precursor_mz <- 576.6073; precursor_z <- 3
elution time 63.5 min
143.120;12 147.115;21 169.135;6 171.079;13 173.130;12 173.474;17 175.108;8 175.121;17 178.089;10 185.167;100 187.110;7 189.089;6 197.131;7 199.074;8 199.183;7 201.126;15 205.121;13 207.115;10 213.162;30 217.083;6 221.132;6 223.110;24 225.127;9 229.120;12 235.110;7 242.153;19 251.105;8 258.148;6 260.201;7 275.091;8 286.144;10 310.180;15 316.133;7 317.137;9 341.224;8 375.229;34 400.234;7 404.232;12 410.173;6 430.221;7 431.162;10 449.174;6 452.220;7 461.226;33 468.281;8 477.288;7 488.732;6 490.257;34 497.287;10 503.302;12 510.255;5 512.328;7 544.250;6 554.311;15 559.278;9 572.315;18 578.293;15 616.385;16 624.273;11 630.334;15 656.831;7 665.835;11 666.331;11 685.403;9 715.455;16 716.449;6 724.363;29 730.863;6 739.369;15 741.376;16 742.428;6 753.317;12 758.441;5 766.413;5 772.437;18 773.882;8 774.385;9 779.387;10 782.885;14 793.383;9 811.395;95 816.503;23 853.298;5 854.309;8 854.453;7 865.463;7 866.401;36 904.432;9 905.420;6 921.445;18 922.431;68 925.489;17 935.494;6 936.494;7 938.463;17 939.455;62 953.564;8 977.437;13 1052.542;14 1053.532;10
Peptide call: YSFC(cm)TDHTVLVQTR [0.90]
Modifications: carboxymethylation on C4; Elemental formula: C75H114N20O25S; Precursor error: +0.9 ppm; Precursor neutral mass: 1726.800 Da
Fragment assignments: 175.121 y1+ | 223.110 a2+ | 251.105 b2+ | 404.232 y3+ | 468.281 y8-H2O++ | 477.288 y8++ | 503.302 y4+ | 616.385 y5+ | 656.831 y11-H2O++ | 665.835 y11++ | 666.331 y11++ isotope | 715.455 y6+ | 730.863 y12-NH3++ | 739.369 y12++ | 773.882 y13-H2O++ | 774.385 y13-H2O++ isotope | 782.885 y13++ | 816.503 y7+ | 953.564 y8+

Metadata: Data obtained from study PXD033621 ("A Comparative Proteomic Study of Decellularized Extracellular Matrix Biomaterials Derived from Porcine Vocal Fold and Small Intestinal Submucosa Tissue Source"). The sample originates from Sus scrofa. Conditions of this sample: material: small intestinal submucosa; treatment: decellularized (commercial). Proteins were cut into peptides with trypsin. Which instrument? Orbitrap Fusion.